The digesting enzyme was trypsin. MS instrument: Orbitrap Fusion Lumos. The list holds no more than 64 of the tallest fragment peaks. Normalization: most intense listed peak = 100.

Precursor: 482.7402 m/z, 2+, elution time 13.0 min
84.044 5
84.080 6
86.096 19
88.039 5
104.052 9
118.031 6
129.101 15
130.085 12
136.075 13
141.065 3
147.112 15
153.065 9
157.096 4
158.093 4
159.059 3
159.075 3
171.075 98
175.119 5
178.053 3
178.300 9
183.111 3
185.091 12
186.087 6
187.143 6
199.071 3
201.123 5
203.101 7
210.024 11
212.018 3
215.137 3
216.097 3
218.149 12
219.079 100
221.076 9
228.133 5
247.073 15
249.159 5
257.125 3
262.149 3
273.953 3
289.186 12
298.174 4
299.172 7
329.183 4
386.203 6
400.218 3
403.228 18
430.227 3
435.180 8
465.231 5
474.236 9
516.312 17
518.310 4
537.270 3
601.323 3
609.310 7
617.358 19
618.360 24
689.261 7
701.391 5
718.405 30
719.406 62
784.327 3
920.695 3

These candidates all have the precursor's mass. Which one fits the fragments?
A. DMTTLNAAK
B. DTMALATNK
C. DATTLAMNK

The answer is A. Ion matches (b and y): 8 for A, 2 for B and 1 for C.

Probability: 99%
Explained peaks: a2 at 219.079; y7 at 718.405; y6 at 617.358; imm L/I at 86.096; y4 at 403.228; y5 at 516.312; y1 at 147.112; b2 at 247.073; y1-H2O at 129.101; y3 at 289.186; internal-TT-H2O at 185.091; y2 at 218.149; y1-NH3 at 130.085; imm M at 104.052; internal-LNA at 299.172; internal-TT at 203.101; imm K-NH3 at 84.080; internal-NA at 186.087; y4-NH3 at 386.203; internal-TL-CO at 187.143; internal-LN at 228.133; y2-NH3 at 201.123; a1 at 88.039; internal-TLN at 329.183; internal-NA-CO at 158.093; internal-NAA at 257.125; internal-TLNA at 400.218; internal-TL at 215.137; internal-TTLN at 430.227